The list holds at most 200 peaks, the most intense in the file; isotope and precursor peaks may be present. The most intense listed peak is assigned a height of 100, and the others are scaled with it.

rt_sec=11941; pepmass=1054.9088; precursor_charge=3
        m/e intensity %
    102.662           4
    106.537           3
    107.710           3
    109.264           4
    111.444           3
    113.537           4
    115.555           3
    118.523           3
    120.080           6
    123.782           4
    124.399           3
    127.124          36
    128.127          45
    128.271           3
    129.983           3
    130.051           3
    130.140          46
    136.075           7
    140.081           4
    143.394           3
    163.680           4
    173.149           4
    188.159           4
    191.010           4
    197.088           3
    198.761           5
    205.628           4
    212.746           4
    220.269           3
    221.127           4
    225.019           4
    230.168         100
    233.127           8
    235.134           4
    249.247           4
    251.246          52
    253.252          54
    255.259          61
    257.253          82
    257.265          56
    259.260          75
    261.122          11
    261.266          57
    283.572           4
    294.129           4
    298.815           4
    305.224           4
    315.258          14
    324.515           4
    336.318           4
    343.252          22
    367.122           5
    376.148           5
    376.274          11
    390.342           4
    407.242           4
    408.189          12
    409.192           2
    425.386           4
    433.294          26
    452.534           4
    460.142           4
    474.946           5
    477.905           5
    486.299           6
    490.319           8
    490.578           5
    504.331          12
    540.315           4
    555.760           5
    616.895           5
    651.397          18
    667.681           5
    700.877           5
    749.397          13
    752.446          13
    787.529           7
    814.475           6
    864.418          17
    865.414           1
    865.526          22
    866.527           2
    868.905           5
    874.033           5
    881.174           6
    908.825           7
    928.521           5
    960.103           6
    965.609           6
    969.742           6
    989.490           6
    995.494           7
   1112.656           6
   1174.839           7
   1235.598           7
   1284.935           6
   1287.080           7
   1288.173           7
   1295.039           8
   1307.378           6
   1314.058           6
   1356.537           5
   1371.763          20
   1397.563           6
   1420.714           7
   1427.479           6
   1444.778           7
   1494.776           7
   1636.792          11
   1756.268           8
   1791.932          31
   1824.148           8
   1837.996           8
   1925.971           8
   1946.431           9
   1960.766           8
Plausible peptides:
- [TMT6plex]-LFGSDDNK[TMT6plex]ELVDPYFVLTFAGK[TMT6plex] [confident, 99%]
PTMs: a TMT 6/10/11-plex tag on the N-terminus, a TMT 6/10/11-plex tag on K8 and a TMT 6/10/11-plex tag on K22; Backbone bonds with an ion: 11 of 21; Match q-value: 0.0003; Organism: Mytilus galloprovincialis; Stretches of unproven order: G3-D5, N7-D12, P13-V16
Ions assigned: Imm-F (120.080), tag reporter (127.124), tag reporter (128.127), tag reporter (130.140), Imm-Y (136.075), intact tag (230.168), a1 (315.258), b1 (343.252), y1 (376.274), y2 (433.294), b2 (490.319), y3 (504.331), y4 (651.397), b5 (749.397), y5 (752.446), b6 (864.418), b6+i (865.414), y6 (865.526), y6+i (866.527), b12 (1791.932)

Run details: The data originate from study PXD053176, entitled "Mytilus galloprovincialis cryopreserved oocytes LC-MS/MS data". The sample under study is from Mytilus galloprovincialis. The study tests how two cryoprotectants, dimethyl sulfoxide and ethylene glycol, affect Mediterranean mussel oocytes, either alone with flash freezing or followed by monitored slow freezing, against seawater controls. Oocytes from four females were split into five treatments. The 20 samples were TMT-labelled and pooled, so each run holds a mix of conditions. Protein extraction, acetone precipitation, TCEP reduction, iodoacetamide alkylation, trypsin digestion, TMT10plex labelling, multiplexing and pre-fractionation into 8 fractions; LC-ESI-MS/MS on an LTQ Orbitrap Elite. Experimental condition: material: oocytes; multiplexed conditions: seawater control, DMSO 1.5 M, ethylene glycol 1.5 M, each cryoprotectant with flash freezing or monitored slow freezing; fraction: 7. Digestion protease: trypsin. Acquired on LTQ Orbitrap Elite.